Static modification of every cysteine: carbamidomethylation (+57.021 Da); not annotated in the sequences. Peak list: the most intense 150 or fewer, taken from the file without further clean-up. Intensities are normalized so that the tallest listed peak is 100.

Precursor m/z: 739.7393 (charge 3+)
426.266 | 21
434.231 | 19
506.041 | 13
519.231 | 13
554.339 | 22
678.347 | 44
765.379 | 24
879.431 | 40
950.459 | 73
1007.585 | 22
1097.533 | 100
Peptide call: AGLALQPIATALFANSPFTEGK
ID confidence: strong, 90%
Could also be: nothing close
Modified residues: none
Matched intensity: 93%
Cleavages seen: 9 of 21
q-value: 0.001
Observed mass: 2216.196 Da
Ion assignments: y10 1097.533, y9 950.459, y6 678.347, y8 879.431, y7 765.379, b6 554.339, b11 1007.585, b5 426.266, y4 434.231

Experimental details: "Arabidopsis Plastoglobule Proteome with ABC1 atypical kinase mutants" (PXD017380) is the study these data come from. The specimen is from Arabidopsis thaliana. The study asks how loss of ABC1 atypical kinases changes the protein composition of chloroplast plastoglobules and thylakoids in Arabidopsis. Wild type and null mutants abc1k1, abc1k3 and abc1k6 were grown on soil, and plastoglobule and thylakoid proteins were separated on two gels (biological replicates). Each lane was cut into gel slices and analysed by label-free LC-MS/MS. Sample details: strain: Col-0; time: 2.5 weeks growth; medium: soil, 16 hour photoperiod. Enzymatic digestion was performed using trypsin. MS instrument: Q Exactive.